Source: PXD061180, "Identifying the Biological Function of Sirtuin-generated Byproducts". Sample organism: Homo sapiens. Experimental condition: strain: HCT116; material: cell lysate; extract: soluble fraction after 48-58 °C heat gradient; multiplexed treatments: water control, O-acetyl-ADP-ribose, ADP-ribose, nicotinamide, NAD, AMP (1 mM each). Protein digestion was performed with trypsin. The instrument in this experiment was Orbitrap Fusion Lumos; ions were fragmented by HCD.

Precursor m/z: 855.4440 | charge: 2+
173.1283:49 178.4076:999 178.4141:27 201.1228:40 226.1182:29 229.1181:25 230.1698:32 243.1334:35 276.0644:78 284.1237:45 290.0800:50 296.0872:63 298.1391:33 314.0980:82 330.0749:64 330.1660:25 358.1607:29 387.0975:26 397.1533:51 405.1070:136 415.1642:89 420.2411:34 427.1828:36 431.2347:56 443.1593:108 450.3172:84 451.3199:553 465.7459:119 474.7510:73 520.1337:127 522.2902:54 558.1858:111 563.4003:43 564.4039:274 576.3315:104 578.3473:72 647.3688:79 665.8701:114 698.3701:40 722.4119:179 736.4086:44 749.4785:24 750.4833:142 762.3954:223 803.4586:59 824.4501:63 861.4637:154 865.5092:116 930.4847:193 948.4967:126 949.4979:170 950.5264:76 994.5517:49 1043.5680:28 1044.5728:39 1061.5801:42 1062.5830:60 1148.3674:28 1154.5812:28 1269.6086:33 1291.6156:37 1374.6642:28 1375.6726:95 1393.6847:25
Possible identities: {"[TMTpro]-DGVADVSIEDSVIS": "99%"}
Error: +2.5 ppm; Cleavages seen: 7 of 13; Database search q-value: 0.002; Species: Homo sapiens
Fragment assignments:
mz,ion
201.12,y2-H2O
420.24,b1
576.33,b3
647.37,b4
762.40,b5
861.46,b6
930.48,b7-H2O
948.50,b7
1043.57,b8-H2O
1061.58,b8
1374.66,b11-H2O